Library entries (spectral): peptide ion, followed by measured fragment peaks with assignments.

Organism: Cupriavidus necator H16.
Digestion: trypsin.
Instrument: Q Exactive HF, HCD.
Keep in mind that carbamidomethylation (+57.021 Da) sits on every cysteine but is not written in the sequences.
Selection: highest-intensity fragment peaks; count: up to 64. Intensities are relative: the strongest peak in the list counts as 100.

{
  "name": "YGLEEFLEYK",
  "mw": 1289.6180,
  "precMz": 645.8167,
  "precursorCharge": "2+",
  "mz_array": [1127.563, 1109.551, 1070.541, 1063.558, 957.457, 939.446, 916.487, 828.414, 818.408, 817.420, 810.403, 718.354, 699.372, 648.287, 637.302, 603.325, 576.267, 552.303, 519.245, 504.256, 501.235, 476.182, 463.218, 439.219, 435.223, 421.208, 418.196, 406.161, 390.203, 388.151, 377.113, 369.213, 334.176, 310.176, 300.155, 292.165, 289.155, 284.172, 284.125, 277.118, 263.070, 261.160, 259.093, 243.134, 233.165, 221.092, 219.150, 215.139, 213.087, 193.097, 182.045, 175.119, 171.113, 148.076, 147.113, 143.118, 136.076, 130.086, 129.102, 120.081, 119.049, 110.072, 102.055, 91.055],
  "intensity_array": [27, 2, 12, 4, 30, 6, 2, 21, 2, 4, 3, 2, 14, 2, 2, 2, 2, 9, 5, 2, 3, 2, 2, 9, 2, 9, 2, 4, 5, 2, 2, 1, 7, 23, 3, 3, 3, 2, 4, 2, 2, 3, 3, 10, 2, 36, 2, 8, 2, 11, 5, 1, 4, 5, 10, 7, 100, 5, 6, 14, 4, 3, 3, 4],
  "annotation": ["y9", "y9-H2O", "y8", "", "y7", "y7-H2O", "", "y6", "", "", "y6-H2O", "", "y5", "", "prec-NH3²⁺", "", "", "y4", "int LEEF", "", "", "", "b4", "y3", "a4", "y3-H2O", "", "int EEF", "int EFL", "int EEF-H2O", "", "", "b3", "y2", "int GLE", "y2-H2O", "", "", "", "int EF", "", "int FL", "int EE", "int LE", "int FL-CO", "b2", "", "int LE-CO", "", "a2", "", "", "int GL", "", "y1", "int GL-CO", "immonium Y", "y1-NH3", "y1-H2O", "immonium F", "", "", "immonium E", ""]
}
Reliability: 99%

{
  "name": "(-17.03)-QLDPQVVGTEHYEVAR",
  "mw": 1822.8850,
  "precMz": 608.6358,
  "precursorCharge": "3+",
  "mz_array": [1259.638, 1160.571, 1061.501, 961.512, 903.428, 883.433, 819.439, 774.389, 742.879, 738.404, 725.361, 694.353, 685.841, 685.345, 664.331, 637.330, 630.323, 580.789, 571.783, 565.261, 531.255, 522.249, 510.229, 502.743, 495.588, 489.913, 474.266, 454.230, 452.219, 424.256, 396.188, 387.698, 368.193, 345.225, 341.145, 340.150, 332.163, 325.187, 304.202, 297.192, 268.166, 246.157, 233.132, 228.134, 227.139, 226.119, 225.123, 213.160, 202.050, 200.139, 199.144, 198.123, 197.129, 185.165, 185.092, 175.119, 174.055, 171.149, 169.134, 147.113, 143.118, 136.076, 130.087, 129.102],
  "intensity_array": [8, 17, 30, 8, 10, 17, 9, 26, 17, 7, 8, 11, 33, 10, 12, 46, 51, 100, 14, 17, 81, 15, 10, 10, 65, 26, 21, 11, 7, 6, 14, 30, 13, 9, 11, 8, 6, 24, 8, 7, 9, 6, 7, 9, 7, 98, 19, 7, 9, 13, 7, 10, 34, 7, 8, 17, 10, 12, 9, 9, 6, 13, 6, 12],
  "annotation": ["y11", "y10", "y9", "", "y7", "", "", "y6", "y13²⁺", "", "", "y12²⁺", "y12-NH3²⁺", "y12-H2O²⁺", "b6", "y5", "y11²⁺", "y10²⁺", "y10-H2O²⁺", "b5", "y9²⁺", "y9-H2O²⁺", "", "y8²⁺", "y13³⁺", "", "y4", "int LDPQ", "y7²⁺", "int PQVV", "", "y6²⁺", "", "y3", "int DPQ", "b3", "", "int PQV", "", "", "", "y2", "", "int QV", "", "int PQ", "b2", "", "", "int QV-CO", "int VV", "int PQ-CO", "a2", "", "", "y1", "", "int VV-CO", "", "", "", "immonium Y", "", ""]
}
Reliability: 99%

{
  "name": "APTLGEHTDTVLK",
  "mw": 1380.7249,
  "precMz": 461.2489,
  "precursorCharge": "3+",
  "mz_array": [999.510, 808.424, 737.386, 685.461, 673.388, 634.335, 607.326, 599.249, 593.415, 570.338, 563.279, 556.802, 548.225, 543.289, 537.270, 535.266, 500.260, 480.330, 471.268, 445.120, 437.570, 431.901, 429.089, 411.763, 407.227, 379.176, 359.029, 341.018, 286.176, 268.166, 261.156, 260.197, 237.135, 225.043, 215.139, 207.113, 201.124, 200.103, 199.108, 187.144, 187.108, 185.129, 183.077, 177.112, 175.119, 173.129, 171.149, 171.113, 169.097, 167.056, 159.113, 157.134, 149.045, 147.113, 141.102, 136.076, 133.086, 130.086, 129.102, 124.081, 120.081, 110.072, 102.068, 102.055],
  "intensity_array": [6, 18, 33, 9, 19, 14, 17, 7, 10, 11, 7, 19, 10, 9, 16, 24, 15, 19, 13, 11, 19, 7, 75, 12, 7, 6, 100, 21, 6, 19, 8, 12, 7, 6, 9, 9, 7, 11, 7, 12, 13, 19, 7, 12, 10, 6, 7, 6, 13, 10, 9, 33, 8, 28, 15, 15, 33, 20, 24, 9, 16, 19, 15, 11],
  "annotation": ["y9", "", "", "", "", "", "y11²⁺", "", "", "", "", "y10²⁺", "", "", "", "", "y9²⁺", "", "", "", "y12³⁺", "", "", "", "y7²⁺", "", "", "", "", "", "", "y2", "", "", "", "", "", "", "", "", "", "", "", "", "", "", "", "", "b2", "", "", "", "", "y1", "a2", "", "", "y1-NH3", "y1-H2O", "", "", "immonium H", "", "immonium E"]
}
Reliability: 99%